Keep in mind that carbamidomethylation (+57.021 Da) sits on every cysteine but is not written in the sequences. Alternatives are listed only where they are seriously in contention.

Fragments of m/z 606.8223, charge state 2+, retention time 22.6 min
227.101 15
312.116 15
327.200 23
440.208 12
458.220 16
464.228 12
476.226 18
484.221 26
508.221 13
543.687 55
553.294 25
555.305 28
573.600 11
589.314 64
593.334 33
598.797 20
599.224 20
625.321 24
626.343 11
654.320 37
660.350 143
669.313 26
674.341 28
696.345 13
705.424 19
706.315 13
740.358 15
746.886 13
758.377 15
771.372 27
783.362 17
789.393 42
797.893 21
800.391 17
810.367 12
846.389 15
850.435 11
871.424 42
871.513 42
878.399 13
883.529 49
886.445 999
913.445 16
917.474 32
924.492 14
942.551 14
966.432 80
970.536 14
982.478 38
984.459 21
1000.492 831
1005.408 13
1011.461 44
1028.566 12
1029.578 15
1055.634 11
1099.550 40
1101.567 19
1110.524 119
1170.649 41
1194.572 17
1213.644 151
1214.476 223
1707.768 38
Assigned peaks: 886.445 y8, 1000.492 y9, 660.350 y6, 589.314 y5, 789.393 y7, 1099.550 y10, 982.478 y9-H2O, 553.294 b5, 327.200 b3, 476.226 y4, 458.220 y4-H2O, 227.101 int(PE), 440.208 int(VNPE)
Proposed peptide: LVNPEALEEAK [very strong, 99%]
Modifications: none; Chemical formula: C53H89N13O19; Calculated mass: 1211.6398 Da; Intensity explained: 59%; Protein's organism: Periconia digitata; Stretches of unproven order: E8-K11

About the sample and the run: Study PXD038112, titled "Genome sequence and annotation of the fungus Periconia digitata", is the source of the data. The sample material stems from Periconia digitata. Conditions of this sample: strain: Y3 (CNCM I-4278); material: mycelium. The proteins underwent trypsin digestion. Spectra were acquired on timsTOF Pro.